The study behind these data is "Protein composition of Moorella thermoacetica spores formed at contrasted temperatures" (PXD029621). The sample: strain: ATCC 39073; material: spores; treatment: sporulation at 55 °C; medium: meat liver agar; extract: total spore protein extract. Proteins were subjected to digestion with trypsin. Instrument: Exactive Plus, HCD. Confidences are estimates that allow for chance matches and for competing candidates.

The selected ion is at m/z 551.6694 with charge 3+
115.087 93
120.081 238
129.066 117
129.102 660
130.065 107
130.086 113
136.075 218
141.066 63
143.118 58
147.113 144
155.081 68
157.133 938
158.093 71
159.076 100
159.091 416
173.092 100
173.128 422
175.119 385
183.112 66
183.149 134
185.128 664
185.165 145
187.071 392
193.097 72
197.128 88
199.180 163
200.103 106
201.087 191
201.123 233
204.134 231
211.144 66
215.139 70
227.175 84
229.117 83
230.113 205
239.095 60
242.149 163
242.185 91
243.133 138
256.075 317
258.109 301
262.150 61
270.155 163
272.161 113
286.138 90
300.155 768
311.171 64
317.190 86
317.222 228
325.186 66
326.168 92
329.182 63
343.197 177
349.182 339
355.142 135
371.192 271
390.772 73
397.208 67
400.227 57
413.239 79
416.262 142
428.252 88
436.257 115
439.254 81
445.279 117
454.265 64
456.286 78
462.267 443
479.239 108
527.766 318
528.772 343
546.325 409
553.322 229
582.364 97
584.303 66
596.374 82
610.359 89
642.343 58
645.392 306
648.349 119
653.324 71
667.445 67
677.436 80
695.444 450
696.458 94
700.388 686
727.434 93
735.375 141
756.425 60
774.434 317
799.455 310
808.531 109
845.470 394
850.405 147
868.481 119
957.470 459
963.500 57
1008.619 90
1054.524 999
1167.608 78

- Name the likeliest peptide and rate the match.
  LKIGPSVLAEVTQIGK [99%]

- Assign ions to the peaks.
  129.102 y1-H2O, 130.086 y1-NH3, 147.113 y1, 204.134 y2, 242.185 b2, 317.222 y3, 428.252 y4-NH3, 445.279 y4, 546.325 y5, 596.374 b6, 645.392 y6, 667.445 a7, 677.436 b7-H2O, 695.444 b7, 756.425 y7-H2O, 774.434 y7, 808.531 b8, 845.470 y8, 1008.619 b10

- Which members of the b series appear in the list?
  b2, b6, b7, b8 and b10.

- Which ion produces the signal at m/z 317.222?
  mz=317.222; ion=y3; description=the last 3 residues (IGK), charge 1+